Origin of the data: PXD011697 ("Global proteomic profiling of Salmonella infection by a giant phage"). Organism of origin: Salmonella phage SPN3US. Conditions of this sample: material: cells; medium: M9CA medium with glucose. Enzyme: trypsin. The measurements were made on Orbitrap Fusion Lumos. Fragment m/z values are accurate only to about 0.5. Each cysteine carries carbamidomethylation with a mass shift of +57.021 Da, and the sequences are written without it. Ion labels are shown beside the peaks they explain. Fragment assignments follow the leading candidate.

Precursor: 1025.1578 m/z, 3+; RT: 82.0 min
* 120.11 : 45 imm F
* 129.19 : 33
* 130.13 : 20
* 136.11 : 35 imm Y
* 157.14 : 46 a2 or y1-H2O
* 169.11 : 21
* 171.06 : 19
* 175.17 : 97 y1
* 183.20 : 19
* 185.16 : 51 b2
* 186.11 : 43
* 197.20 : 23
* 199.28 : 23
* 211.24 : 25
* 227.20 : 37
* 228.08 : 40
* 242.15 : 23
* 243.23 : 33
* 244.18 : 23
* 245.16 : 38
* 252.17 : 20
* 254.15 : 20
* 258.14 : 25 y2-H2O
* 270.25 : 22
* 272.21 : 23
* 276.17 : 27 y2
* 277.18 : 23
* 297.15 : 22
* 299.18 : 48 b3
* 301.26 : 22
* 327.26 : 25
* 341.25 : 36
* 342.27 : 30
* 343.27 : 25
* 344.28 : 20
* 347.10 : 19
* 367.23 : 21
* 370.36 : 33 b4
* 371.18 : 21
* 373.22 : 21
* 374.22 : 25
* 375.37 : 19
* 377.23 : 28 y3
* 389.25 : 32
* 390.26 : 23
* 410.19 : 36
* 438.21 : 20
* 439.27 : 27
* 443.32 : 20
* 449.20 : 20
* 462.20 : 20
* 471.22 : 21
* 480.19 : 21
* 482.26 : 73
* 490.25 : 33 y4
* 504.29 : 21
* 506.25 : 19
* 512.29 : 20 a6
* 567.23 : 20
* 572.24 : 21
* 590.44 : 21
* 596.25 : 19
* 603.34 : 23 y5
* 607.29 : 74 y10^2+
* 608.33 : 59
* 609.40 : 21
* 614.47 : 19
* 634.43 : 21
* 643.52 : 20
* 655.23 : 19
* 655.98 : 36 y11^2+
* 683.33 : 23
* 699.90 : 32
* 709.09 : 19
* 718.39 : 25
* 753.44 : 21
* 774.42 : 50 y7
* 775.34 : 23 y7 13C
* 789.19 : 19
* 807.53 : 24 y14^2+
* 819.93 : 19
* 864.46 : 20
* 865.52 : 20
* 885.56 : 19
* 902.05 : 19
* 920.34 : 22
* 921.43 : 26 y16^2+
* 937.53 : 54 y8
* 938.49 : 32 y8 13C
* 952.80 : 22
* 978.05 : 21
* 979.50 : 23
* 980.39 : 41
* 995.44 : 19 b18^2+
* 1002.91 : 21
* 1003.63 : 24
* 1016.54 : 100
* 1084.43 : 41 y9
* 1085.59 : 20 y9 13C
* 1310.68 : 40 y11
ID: LANAGLDYYNHN(deam)LDTSPEFYGNIITTR (45%); or LANAGLDYYN(deam)HNLDTSPEFYGNIITTR (35%); or LANAGLDYYNHNLDTSPEFYGNIITTR at M+1 (10%)
Precursor neutral mass: 3072.452 Da